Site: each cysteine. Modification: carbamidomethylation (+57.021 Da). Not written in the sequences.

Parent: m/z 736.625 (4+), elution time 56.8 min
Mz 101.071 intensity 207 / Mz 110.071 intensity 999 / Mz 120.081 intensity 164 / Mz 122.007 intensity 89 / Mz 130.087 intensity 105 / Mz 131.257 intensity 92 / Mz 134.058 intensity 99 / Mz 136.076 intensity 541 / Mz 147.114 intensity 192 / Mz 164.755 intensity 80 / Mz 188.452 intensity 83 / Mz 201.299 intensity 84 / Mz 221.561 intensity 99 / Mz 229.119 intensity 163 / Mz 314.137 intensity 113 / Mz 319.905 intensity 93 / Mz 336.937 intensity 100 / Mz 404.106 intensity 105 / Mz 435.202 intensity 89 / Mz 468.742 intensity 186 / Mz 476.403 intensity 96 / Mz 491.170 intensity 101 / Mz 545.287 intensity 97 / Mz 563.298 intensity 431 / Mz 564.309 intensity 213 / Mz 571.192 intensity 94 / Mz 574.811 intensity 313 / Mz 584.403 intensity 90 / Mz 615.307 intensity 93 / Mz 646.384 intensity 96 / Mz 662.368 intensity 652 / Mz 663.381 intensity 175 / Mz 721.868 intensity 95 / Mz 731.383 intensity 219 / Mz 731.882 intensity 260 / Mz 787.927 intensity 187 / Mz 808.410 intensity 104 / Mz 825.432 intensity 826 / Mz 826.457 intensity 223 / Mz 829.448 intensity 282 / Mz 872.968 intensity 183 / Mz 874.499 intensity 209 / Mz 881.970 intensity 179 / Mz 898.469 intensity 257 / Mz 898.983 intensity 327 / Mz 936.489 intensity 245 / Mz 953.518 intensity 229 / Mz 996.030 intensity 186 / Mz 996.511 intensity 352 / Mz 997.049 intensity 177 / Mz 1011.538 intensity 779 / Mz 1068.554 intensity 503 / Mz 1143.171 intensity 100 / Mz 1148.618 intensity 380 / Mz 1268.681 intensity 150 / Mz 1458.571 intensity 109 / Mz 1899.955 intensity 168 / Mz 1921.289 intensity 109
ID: [Acetyl]-LLRFQSSHHPTDITSLDQYVERMK 0.90
PTMs: acetylation on the N-terminus
Chemical formula: C129H203N37O40S
Theoretical neutral mass: 2942.4709 Da
Share of listed intensity explained: 48%
Bond coverage: 6 of 23
Species: Homo sapiens
Measured neutral mass: 2942.471 Da
Stretches of unproven order: L1-H8, P10-Q18, E21-M23
Interpreted peaks:
Q immonium 101.07
H immonium 110.07
F immonium 120.08
y1-NH3 130.09
Y immonium 136.08
y1 147.11
internal DI 229.12
internal PTD 314.14
y7-NH3++ 468.74
y4-H2O 545.29
y4 563.30
b9++ 574.81
y5 662.37
y6-NH3 808.41
y6 825.43
b8 1011.54
b9 1148.62

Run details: The biological source of the sample is Homo sapiens. enzyme=trypsin. Fragmented using HCD.